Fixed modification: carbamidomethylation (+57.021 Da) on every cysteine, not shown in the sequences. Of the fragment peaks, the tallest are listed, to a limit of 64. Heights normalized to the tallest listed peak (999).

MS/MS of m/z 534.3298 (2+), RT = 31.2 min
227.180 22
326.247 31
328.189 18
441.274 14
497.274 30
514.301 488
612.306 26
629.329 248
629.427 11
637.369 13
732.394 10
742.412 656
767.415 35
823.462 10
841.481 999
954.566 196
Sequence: ILVLDPIER
How sure: high
Elemental formula: C49H86N12O14
Calculated mass: 1066.6386 Da
Bond coverage: 5 of 8
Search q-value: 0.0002
Precursor neutral mass: 1066.645 Da
Order taken from the database: P6-R9
Peak assignments:
514.301	y_4+
629.329	y_5+
742.412	y_6+
841.481	y_7+
954.566	y_8+
326.247	b_3+
497.274	y_4-NH3+
612.306	y_5-NH3+
328.189	int(VLD)
441.274	int(LVLD)

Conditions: Species of origin: Phytophthora nicotianae. The sample: material: zoospore flagella membrane fraction; time: zoospore stage; medium: V8 liquid medium, then 2% water agar for 7 days, zoospores released in water; extract: membrane-enriched (Mem-PER), SDS-PAGE gel band in-gel tryptic digest. The protease here was trypsin. Instrument = timsTOF Pro.